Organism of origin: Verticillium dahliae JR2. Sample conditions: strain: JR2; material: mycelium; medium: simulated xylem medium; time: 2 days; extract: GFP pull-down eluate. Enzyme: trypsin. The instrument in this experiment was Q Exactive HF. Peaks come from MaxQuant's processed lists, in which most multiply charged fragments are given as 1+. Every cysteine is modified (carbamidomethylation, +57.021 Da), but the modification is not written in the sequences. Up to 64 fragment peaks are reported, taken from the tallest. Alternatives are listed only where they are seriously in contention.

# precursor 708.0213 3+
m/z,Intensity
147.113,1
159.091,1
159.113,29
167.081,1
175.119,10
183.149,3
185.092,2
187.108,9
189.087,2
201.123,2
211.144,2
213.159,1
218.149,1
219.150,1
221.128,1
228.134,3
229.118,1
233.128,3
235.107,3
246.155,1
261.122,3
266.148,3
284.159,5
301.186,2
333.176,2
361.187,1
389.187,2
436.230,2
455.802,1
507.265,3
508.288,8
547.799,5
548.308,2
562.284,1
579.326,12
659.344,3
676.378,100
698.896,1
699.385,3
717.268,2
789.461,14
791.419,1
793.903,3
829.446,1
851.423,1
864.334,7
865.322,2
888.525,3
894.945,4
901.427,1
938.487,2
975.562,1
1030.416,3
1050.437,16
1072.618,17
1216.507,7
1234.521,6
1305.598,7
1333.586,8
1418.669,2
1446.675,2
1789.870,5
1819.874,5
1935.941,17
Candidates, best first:
1. SVFSDTYLDPSVLPAGYIR and a sodium ion in place of a proton (+21.982 Da), position not fixed by the fragments (prob. 0.90)
Precursor neutral mass: 2121.042 Da
Peak identities:
676.38: y6
159.11: a2
1935.94: y17
1072.62: y10
1050.44: b9
789.46: y7
579.33: y5
175.12: y1
187.11: b2
508.29: y4
1333.59: b12
1305.60: a12
1216.51: b11-H2O
1234.52: b11
284.16: internal-PSV
894.95: y16++
659.34: y6-NH3
793.90: y14++
235.11: internal-FS
888.53: y8
183.15: internal-LP-CO
266.15: internal-PSV-H2O
211.14: internal-LP
185.09: internal-PS
1446.68: b13
167.08: internal-PS-H2O
851.42: y15++
213.16: internal-VL
975.56: y9